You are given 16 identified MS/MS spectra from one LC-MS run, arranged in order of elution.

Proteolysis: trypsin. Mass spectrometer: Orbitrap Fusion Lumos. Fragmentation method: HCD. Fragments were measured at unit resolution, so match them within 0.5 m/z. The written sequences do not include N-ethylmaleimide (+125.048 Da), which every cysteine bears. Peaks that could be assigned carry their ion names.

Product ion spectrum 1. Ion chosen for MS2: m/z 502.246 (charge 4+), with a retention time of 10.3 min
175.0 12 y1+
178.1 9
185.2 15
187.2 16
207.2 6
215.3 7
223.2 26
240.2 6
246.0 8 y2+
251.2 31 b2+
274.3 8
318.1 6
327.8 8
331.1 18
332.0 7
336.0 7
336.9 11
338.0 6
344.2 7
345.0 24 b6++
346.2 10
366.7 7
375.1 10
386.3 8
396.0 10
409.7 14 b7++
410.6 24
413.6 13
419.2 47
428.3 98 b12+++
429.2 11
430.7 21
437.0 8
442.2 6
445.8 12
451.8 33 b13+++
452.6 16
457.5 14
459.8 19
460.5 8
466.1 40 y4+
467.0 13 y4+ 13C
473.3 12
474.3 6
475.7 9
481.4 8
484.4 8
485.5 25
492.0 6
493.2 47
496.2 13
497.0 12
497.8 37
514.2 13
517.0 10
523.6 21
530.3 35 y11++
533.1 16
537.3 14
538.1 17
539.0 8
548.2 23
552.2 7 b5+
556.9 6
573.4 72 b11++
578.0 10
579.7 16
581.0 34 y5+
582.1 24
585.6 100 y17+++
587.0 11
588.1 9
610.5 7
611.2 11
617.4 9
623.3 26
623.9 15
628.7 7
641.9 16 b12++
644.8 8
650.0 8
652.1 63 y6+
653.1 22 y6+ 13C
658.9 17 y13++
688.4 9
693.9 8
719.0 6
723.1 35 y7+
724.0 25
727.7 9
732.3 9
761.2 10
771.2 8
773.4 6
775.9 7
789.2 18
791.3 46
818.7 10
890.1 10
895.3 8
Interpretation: HILTSHEQGAAHAADGYAR as its M+1 isotope, confident
Modifications: none; Precursor neutral mass: 2004.955 Da (M+1 peak)

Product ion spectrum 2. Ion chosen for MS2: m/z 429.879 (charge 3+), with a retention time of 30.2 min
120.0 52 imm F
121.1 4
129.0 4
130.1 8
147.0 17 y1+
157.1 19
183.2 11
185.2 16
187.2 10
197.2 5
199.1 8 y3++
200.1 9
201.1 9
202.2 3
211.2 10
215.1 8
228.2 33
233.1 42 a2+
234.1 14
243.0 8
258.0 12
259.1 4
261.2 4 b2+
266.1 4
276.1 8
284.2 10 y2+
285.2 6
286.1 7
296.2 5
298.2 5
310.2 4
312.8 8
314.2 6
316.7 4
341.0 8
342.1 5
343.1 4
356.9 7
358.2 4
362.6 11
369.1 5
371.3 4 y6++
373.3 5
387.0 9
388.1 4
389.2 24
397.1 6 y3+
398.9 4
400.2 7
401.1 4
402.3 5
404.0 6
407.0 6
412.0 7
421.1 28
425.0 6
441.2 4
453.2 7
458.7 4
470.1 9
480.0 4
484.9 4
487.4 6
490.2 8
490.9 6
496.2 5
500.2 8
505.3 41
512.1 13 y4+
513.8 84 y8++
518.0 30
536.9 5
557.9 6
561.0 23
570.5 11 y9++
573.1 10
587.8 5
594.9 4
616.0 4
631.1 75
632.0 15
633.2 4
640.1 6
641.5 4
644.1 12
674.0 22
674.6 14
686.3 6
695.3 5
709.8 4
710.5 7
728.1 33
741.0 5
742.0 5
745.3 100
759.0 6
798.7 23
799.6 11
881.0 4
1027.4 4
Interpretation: FICGTQDLHK as its M+1 isotope, fairly confident or FICGTQDIHK as its M+1 isotope, doubtful
Mass alone cannot separate the I and L versions.
Modifications: only the fixed ones; Precursor neutral mass: 1286.615 Da (M+1 peak)

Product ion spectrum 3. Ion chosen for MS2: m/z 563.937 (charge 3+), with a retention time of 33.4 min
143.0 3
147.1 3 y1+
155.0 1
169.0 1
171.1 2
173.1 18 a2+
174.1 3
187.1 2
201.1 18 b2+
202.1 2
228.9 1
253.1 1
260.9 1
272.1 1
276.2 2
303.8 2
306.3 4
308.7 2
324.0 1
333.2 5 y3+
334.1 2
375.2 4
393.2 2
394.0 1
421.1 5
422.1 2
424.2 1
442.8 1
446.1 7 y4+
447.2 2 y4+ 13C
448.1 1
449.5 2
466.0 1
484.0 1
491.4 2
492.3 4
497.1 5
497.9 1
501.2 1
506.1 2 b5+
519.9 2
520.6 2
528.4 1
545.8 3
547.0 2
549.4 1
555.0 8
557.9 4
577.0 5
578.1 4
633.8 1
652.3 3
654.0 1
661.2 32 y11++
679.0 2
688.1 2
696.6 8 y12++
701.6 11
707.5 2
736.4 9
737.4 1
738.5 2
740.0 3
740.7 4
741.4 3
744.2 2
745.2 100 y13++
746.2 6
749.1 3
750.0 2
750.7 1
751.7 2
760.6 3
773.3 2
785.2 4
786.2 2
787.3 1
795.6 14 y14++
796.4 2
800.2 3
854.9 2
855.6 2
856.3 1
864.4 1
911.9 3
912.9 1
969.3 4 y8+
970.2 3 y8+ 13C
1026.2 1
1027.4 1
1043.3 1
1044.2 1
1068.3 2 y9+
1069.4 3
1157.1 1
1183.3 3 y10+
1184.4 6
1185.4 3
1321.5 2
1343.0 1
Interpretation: VTPAHDVNDYMLGEK as its M+1 isotope, confident
Modifications: none; Precursor neutral mass: 1688.789 Da (M+1 peak)

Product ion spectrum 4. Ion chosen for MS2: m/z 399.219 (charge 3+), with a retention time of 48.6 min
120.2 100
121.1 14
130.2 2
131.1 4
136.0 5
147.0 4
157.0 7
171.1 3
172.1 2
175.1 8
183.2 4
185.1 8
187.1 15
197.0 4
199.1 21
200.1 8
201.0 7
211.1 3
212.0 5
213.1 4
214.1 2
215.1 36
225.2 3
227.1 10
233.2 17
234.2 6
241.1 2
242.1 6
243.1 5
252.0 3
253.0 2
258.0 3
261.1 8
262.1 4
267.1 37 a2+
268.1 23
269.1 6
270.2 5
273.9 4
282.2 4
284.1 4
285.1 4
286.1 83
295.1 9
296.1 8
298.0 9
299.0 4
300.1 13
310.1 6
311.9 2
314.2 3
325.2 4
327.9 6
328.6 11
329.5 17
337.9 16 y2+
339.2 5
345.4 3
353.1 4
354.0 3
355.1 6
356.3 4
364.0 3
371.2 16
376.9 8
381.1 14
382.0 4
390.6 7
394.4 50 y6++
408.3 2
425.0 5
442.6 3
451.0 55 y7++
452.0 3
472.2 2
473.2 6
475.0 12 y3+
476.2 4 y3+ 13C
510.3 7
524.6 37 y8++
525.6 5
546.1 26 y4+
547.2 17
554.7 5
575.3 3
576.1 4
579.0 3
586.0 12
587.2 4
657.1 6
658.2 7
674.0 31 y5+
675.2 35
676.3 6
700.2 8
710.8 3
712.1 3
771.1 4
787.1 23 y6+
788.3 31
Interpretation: FFILQAHYR as its M+1 isotope, confident
Modifications: none; Precursor neutral mass: 1194.635 Da (M+1 peak)

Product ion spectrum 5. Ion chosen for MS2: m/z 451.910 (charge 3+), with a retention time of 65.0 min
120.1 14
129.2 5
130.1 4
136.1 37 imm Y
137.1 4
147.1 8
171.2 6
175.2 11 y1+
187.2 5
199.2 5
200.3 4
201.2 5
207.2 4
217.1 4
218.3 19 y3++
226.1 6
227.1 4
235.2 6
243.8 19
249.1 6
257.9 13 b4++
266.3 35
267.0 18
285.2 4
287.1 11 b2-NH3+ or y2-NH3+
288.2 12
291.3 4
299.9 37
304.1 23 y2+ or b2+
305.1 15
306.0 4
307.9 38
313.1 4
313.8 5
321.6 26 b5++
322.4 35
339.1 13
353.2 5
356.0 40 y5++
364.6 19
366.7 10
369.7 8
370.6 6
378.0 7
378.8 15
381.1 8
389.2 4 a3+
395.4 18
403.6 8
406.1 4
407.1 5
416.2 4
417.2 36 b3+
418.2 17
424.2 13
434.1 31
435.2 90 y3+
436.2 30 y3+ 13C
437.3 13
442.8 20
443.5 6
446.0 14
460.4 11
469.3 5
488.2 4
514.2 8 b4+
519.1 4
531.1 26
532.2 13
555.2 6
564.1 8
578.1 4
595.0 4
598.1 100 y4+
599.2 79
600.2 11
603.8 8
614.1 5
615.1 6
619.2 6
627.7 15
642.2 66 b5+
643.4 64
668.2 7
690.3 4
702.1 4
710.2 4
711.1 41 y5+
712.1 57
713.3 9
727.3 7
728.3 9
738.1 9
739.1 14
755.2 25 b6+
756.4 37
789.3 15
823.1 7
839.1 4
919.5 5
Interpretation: FRLPQLYMER as its M+1 isotope, confident
Modifications: none; Precursor neutral mass: 1352.708 Da (M+1 peak)

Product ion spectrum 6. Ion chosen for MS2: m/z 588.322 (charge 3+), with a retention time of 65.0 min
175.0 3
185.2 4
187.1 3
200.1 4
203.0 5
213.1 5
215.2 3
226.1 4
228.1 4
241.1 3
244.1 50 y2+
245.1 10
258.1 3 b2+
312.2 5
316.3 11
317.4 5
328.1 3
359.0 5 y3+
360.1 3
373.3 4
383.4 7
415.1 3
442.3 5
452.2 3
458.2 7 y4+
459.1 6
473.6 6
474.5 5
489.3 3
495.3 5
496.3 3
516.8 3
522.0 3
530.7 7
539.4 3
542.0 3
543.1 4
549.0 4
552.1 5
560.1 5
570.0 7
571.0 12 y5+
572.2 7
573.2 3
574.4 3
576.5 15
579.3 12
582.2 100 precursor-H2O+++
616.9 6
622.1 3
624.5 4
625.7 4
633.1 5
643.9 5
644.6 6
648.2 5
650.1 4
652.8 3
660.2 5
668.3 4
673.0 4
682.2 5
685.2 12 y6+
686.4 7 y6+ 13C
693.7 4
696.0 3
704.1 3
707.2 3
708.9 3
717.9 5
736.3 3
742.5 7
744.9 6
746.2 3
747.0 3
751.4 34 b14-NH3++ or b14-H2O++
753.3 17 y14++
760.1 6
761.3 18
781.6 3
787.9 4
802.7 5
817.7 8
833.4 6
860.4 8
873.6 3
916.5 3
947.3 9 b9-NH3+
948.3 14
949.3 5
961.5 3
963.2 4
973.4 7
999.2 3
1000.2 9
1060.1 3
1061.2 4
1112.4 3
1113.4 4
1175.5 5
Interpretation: QEAAIHISNLNLVDPK as its M+1 isotope, confident
Modifications: none; Precursor neutral mass: 1761.944 Da (M+1 peak)

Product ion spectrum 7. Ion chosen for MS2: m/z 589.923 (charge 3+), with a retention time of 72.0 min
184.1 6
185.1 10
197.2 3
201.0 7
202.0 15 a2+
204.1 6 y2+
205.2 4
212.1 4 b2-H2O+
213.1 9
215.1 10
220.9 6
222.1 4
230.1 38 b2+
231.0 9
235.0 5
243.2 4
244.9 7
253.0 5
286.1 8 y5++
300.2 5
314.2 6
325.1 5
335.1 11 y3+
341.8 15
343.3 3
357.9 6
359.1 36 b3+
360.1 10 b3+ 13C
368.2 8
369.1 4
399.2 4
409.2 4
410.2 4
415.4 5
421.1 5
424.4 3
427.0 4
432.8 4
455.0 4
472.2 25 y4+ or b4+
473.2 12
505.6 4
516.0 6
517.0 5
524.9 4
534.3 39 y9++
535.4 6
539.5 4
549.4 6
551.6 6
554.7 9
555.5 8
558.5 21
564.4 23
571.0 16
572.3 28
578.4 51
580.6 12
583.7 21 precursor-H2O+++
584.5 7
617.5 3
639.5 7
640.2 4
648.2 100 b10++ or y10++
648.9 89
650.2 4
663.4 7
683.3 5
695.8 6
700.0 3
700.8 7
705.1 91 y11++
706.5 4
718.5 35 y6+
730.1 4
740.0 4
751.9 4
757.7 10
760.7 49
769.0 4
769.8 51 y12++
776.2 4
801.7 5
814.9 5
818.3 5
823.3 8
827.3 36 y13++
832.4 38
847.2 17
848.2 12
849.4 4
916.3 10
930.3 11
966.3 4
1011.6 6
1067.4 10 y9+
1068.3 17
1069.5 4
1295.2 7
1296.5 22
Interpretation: NDEICGYEFVHMGK as its M+1 isotope, confident
Modifications: only the fixed ones; Precursor neutral mass: 1766.747 Da (M+1 peak)

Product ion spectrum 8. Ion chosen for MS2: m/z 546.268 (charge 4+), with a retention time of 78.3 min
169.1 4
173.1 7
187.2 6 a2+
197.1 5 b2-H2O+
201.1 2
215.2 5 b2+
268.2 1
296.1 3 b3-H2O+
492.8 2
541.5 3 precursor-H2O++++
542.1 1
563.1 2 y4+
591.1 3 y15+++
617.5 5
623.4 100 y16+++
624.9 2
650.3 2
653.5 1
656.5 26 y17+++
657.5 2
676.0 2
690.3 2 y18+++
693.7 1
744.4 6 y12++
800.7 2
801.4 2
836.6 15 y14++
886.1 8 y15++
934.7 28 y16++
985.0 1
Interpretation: ITVPVALHLDHGSYDGCMK as its M+1 isotope, confident
Modifications: only the fixed ones; Precursor neutral mass: 2181.043 Da (M+1 peak)

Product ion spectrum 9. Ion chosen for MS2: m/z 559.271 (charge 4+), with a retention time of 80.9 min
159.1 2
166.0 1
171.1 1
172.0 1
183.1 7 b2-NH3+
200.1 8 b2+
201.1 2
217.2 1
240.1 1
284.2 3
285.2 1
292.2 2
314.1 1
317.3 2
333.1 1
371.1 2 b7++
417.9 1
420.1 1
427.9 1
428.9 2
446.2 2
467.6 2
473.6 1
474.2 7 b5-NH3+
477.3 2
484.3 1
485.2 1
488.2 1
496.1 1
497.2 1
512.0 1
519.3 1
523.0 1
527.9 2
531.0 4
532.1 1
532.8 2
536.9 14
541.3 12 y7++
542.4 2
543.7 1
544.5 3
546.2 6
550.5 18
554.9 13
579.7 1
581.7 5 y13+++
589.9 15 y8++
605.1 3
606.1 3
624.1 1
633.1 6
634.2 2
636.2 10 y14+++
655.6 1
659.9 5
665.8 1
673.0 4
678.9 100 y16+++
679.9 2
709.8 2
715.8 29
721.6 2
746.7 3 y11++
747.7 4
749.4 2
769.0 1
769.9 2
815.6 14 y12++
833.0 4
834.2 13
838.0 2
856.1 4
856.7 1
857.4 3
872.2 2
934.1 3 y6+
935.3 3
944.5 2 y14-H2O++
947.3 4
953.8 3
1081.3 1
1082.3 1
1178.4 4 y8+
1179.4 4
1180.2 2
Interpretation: AQGAYIHNLSPFWDHYWK as its M+1 isotope, confident
Modifications: none; Precursor neutral mass: 2233.055 Da (M+1 peak)

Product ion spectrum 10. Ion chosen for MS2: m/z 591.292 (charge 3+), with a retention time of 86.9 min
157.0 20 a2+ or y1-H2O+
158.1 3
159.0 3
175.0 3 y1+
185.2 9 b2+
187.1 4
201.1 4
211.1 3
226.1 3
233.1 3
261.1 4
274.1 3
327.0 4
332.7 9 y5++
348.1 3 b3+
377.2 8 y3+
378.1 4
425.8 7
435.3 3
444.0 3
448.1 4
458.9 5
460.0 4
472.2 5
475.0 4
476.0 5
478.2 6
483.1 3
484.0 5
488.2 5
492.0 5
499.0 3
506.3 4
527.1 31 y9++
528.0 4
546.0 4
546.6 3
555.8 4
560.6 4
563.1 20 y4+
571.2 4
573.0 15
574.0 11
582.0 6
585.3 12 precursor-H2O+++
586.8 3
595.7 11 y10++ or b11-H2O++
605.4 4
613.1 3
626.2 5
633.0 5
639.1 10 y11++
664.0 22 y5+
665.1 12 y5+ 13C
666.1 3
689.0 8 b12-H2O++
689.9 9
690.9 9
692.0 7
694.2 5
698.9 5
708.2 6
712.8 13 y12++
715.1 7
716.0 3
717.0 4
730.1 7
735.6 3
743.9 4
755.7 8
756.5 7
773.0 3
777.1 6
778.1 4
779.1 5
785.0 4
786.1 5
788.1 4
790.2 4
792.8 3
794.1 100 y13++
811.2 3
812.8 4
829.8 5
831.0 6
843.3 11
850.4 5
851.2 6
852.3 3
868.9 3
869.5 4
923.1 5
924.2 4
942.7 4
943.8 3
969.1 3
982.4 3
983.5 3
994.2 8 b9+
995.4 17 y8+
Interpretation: ALYFSHGFAITWSDR as its M+1 isotope, confident
Modifications: none; Precursor neutral mass: 1770.854 Da (M+1 peak)

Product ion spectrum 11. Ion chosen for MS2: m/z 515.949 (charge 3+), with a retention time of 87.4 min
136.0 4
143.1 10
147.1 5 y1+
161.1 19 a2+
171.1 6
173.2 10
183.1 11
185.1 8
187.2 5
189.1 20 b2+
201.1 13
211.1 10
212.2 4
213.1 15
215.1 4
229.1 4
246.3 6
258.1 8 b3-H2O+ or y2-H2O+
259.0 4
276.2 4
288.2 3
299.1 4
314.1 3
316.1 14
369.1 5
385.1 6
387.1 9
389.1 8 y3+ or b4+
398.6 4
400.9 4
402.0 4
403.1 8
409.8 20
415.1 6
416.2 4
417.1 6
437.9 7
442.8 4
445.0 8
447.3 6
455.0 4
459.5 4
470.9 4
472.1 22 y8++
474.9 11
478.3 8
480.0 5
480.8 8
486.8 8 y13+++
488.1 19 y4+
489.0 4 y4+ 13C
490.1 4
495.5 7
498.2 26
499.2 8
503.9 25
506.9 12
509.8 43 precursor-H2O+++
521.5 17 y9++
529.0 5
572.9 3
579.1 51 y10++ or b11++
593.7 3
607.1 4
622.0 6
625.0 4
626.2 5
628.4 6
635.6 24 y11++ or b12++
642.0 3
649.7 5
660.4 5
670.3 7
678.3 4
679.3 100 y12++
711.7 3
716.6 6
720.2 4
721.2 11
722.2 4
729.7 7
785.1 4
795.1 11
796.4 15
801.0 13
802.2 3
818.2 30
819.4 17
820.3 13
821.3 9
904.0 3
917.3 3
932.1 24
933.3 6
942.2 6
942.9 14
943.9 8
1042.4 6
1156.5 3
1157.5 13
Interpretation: STSIDVFGLHVLEK as its M+1 isotope, confident
Modifications: none; Precursor neutral mass: 1544.825 Da (M+1 peak)

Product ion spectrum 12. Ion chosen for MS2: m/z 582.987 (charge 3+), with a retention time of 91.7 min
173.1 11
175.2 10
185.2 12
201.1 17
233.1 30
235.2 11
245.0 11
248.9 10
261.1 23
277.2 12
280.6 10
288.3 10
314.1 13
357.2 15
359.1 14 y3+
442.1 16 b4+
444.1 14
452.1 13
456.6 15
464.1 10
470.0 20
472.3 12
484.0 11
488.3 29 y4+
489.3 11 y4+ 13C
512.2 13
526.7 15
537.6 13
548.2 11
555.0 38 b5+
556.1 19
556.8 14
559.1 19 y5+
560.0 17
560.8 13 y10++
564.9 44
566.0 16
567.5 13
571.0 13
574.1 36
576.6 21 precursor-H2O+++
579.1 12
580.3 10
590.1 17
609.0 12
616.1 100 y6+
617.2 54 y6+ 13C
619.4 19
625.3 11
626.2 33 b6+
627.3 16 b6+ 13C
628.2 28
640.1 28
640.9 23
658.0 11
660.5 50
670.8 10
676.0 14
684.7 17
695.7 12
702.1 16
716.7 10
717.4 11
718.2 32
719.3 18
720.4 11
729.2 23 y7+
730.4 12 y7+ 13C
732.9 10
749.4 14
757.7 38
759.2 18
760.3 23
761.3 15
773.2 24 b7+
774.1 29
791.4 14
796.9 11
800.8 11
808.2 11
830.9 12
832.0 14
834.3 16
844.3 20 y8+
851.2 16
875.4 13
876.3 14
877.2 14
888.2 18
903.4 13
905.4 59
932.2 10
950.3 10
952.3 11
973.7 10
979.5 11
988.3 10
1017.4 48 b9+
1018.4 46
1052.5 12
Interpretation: KAELIAFEDLGAEALR as its M+1 isotope, confident
Modifications: none; Precursor neutral mass: 1745.939 Da (M+1 peak)

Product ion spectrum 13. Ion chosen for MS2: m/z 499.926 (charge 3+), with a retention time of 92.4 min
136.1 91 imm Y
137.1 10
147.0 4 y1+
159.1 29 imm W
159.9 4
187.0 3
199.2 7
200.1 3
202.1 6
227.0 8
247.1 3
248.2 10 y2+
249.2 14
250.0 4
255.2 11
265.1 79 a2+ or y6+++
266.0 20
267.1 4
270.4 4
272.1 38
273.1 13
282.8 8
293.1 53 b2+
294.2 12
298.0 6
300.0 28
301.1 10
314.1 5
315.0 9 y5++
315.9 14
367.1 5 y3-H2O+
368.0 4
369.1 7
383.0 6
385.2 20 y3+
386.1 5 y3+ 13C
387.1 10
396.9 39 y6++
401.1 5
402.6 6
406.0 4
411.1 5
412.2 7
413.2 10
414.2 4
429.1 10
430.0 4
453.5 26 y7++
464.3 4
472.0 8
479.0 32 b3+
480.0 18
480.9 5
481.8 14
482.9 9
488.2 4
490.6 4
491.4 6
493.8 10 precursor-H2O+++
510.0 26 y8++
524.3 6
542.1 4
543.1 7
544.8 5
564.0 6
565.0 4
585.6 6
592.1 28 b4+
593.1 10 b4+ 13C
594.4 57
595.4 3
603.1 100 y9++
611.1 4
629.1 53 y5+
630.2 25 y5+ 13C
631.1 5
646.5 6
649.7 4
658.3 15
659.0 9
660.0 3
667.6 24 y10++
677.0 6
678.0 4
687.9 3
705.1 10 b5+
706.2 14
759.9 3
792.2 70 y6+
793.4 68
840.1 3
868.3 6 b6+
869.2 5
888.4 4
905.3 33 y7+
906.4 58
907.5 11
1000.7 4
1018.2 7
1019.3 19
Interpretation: YEWLLYMIHTK as its M+1 isotope, confident
Modifications: none; Precursor neutral mass: 1496.756 Da (M+1 peak)

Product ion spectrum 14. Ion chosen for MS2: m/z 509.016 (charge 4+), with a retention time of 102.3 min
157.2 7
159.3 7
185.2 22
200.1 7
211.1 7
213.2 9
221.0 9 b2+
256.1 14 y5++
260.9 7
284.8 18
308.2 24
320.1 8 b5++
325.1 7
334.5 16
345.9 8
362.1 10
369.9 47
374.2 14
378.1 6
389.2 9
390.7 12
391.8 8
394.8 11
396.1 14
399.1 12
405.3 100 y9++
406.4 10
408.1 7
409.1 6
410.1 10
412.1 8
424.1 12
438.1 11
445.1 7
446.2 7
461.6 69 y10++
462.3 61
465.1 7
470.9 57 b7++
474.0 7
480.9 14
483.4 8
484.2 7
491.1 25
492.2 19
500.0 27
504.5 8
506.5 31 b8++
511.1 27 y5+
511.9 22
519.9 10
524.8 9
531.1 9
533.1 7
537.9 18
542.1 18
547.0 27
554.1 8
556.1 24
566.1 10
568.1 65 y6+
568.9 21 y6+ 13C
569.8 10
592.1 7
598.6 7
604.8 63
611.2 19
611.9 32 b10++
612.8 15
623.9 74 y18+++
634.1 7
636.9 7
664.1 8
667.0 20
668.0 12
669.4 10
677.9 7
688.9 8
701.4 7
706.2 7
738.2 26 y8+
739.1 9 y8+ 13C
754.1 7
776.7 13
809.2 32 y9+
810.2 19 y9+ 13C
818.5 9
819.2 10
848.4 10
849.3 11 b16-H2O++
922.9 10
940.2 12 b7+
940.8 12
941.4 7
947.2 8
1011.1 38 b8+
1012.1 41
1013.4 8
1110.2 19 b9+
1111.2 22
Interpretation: YGFRDWDAVLAAVGHGGLK as its M+1 isotope, confident
Modifications: none; Precursor neutral mass: 2032.035 Da (M+1 peak)

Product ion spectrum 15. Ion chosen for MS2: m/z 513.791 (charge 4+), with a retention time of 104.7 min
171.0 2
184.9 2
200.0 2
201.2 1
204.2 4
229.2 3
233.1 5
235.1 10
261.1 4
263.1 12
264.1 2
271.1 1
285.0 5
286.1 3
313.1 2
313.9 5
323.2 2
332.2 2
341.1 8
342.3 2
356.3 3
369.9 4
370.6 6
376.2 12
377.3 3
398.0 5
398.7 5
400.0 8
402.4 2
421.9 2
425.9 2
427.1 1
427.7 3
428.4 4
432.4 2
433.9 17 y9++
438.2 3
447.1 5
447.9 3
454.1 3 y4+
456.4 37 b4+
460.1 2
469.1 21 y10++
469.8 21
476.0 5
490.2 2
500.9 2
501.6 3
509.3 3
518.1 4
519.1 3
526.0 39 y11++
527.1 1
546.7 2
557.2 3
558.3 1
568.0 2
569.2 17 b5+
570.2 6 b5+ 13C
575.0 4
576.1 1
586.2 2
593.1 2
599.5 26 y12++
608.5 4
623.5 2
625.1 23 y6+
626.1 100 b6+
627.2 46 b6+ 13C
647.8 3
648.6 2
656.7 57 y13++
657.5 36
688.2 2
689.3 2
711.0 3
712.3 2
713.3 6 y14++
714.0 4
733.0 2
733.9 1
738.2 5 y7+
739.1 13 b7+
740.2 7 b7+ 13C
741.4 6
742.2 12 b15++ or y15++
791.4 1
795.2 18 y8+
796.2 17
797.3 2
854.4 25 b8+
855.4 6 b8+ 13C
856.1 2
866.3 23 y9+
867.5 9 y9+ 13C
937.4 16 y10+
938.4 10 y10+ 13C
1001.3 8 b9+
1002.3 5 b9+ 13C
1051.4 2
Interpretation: RIADLGIDFLAAGIGNIHGK as its M+1 isotope, confident
Modifications: none; Precursor neutral mass: 2051.135 Da (M+1 peak)

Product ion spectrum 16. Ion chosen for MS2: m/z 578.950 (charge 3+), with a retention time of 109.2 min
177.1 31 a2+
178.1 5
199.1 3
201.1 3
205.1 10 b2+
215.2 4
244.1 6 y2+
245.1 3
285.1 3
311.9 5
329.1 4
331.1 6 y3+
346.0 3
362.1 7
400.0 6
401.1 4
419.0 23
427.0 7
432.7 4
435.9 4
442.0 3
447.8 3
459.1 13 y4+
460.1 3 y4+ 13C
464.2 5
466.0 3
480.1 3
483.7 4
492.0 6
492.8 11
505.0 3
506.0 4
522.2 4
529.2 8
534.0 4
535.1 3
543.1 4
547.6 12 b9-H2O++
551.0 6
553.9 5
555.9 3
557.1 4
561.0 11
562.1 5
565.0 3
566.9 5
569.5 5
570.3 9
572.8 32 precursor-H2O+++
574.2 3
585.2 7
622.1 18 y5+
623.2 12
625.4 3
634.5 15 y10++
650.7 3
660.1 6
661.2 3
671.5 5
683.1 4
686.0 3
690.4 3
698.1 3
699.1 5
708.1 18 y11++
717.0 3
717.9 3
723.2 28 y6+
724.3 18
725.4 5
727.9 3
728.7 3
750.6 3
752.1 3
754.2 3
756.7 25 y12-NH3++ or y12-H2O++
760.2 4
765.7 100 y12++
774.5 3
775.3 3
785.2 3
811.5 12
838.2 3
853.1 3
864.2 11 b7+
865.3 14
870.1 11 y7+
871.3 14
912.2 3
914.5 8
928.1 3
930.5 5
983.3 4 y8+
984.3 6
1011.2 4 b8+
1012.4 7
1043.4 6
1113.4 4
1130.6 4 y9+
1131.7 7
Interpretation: GFDFHFLFTYQSPK as its M+1 isotope, confident
Modifications: none; Precursor neutral mass: 1733.828 Da (M+1 peak)